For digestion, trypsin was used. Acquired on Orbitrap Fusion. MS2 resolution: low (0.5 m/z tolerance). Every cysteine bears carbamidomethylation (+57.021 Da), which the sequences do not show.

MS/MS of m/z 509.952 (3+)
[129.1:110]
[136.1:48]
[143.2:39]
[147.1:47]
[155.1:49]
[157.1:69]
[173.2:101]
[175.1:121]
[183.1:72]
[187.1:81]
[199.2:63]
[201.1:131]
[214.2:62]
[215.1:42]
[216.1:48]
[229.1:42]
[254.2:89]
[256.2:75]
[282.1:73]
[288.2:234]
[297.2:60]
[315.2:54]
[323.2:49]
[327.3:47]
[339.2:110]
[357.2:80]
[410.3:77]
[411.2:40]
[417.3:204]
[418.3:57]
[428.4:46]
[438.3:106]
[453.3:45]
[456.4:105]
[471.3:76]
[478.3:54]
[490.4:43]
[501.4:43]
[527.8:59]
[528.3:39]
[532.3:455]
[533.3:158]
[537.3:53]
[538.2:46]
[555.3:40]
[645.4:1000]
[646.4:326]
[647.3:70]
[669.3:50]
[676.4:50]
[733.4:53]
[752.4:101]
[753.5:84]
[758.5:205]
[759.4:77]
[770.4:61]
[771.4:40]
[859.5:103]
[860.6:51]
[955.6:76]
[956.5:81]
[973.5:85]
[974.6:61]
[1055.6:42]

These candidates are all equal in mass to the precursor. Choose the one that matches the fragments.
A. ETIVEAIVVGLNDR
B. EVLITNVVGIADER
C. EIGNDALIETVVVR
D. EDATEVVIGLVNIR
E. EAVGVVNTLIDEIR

EAVGVVNTLIDEIR (E).

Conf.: confident
Annotated peaks: y1 +R at 175.1; y2 +I at 288.2; y3 +E at 417.3; y4 +D at 532.3; y5 +I at 645.4; y5(2+) at 323.2; y6 +L at 758.5; y7 +T at 859.5; y8 +N at 973.5; b2 +EA at 201.1; b4 +VG at 357.2; b5 +V at 456.4; b6 +V at 555.3; b7 +N at 669.3; b8 +T at 770.4; y8-NH3 at 956.5; y9-NH3 at 1055.6; b2-H2O at 183.1; b3-H2O at 282.1; b4-H2O at 339.2; b5-H2O at 438.3; b8-H2O at 752.4; a2 at 173.2; y3 iso1 at 418.3; y4 iso1 at 533.3; y5 iso1 at 646.4; y6 iso1 at 759.4; b8 iso1 at 771.4; y7 iso1 at 860.6; y8 iso1 at 974.6